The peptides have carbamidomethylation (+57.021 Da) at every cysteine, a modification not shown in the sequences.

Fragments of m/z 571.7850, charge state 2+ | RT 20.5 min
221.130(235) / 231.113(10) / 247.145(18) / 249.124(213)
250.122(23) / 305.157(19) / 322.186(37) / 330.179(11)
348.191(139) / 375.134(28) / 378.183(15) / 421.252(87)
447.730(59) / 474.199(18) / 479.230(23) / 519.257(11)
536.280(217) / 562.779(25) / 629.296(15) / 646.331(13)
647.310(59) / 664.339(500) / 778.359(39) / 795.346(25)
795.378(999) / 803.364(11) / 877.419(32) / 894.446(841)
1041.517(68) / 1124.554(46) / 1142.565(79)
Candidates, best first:
  TFVMQDVFR	99%
Modified residues: none
Theoretical neutral mass: 1141.5590 Da
Protein's organism: Akkermansia muciniphila
Fragment ions: y2 at 322.186, y3 at 421.252, y4 at 536.280, y5 at 664.339, y6 at 795.378, y7 at 894.446, y7(2+) at 447.730, y8 at 1041.517, b2 at 249.124, b3 at 348.191, b4 at 479.230, y2-17 at 305.157, y4-17 at 519.257, y5-18 at 646.331, y5-17 at 647.310, y6-17 at 778.359, y7-17 at 877.419, b2-18 at 231.113, b3-18 at 330.179, b7-18 at 803.364, a2 at 221.130, p-18(2+) at 562.779, p at 1142.565, FV internal at 247.145, MQD internal at 375.134, FVM internal at 378.183, VMQD internal at 474.199

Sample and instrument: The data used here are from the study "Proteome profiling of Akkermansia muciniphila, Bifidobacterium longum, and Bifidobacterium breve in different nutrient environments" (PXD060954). Species of origin: Akkermansia muciniphila ATCC BAA-835. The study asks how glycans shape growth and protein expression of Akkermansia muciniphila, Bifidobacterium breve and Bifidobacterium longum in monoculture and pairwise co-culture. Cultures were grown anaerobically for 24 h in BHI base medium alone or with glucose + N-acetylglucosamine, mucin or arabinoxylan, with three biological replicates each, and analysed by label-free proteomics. Experimental condition: strain: ATCC BAA-835; treatment: monoculture; medium: BHI base medium; material: cell pellet; time: 24 h. Peptides were produced with trypsin as the protease. MS/MS acquired on timsTOF Pro.